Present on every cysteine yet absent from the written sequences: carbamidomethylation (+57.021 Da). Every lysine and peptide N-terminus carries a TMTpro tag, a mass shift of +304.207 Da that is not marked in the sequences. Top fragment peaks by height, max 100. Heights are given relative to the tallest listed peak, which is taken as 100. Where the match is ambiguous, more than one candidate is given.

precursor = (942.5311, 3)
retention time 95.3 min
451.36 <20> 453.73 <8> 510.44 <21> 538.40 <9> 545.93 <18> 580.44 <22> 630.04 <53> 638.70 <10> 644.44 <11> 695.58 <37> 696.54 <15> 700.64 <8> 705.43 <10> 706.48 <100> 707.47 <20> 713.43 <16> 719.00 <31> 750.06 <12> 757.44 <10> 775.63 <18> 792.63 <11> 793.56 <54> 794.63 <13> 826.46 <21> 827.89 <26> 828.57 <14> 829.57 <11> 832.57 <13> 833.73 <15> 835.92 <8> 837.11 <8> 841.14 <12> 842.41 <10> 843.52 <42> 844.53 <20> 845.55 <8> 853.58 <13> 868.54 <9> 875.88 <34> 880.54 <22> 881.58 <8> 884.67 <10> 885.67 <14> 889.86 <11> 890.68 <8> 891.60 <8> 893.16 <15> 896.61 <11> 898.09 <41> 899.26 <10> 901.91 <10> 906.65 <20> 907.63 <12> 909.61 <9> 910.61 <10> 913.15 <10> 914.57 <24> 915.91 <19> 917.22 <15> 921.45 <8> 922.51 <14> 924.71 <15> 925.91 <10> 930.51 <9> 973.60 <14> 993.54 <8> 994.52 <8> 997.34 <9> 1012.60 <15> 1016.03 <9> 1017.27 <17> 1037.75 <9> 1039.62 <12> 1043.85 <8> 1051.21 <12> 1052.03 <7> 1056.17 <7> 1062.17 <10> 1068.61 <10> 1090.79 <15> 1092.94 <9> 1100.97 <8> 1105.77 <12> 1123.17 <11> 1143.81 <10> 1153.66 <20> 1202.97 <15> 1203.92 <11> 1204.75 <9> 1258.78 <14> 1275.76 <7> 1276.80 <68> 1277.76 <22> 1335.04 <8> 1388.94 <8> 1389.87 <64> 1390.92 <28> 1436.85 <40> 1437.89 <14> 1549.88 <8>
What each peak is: [(451.36, "y1 +K"), (538.40, "y2 +S"), (706.48, "y4 +PA"), (793.56, "y5 +S"), (880.54, "y6 +S"), (993.54, "y7 +L"), (1153.66, "y8 +C"), (1436.85, "y11 +PSV"), (719.00, "y11^2"), (1549.88, "y12 +L"), (775.63, "y12^2"), (868.54, "y14^2 +SV"), (906.65, "b5"), (1276.80, "b9"), (1389.87, "b10 +L"), (695.58, "b10^2"), (837.11, "b13^2 +PSV"), (917.22, "b14^2 +C"), (973.60, "b15^2 +L"), (1017.27, "b16^2 +S"), (1258.78, "b9-H2O"), (707.47, "y4 M+1"), (794.63, "y5 M+1"), (881.58, "y6 M+1"), (907.63, "b5 M+1"), (1277.76, "b9 M+1"), (1390.92, "b10 M+1"), (1437.89, "y11 M+1")]
Peptide call: NPYLNLASVLPSVCLSSPASK (prob. 0.99)
Mods: only the fixed ones
Mass error: +2.1 ppm
Explained intensity: 42%
Backbone bonds with an ion: 11 of 20
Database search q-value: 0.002
Source protein: Ribonucleoprotein PTB-binding 2 (RAVER2, Q9HCJ3)
Protein positions: 582-602
Protein's organism: Homo sapiens
Order not fixed by the main ion series: N1-N5, L6-A7, S8-V9, P11-V13, P18-A19

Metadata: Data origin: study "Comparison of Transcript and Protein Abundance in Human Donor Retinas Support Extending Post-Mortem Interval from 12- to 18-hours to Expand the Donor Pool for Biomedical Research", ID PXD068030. Sample species: Homo sapiens. Experimental condition: material: retina (macular punch inferior to fovea); mixed in multiplex: post-mortem interval 12 h and 18 h, 7 donors; fraction: high pH fraction 40% acetonitrile. Proteins were proteolysed with trypsin. Instrument = Orbitrap Eclipse; fragmentation = CID. The fragment scans are low resolution (about ±0.5 m/z).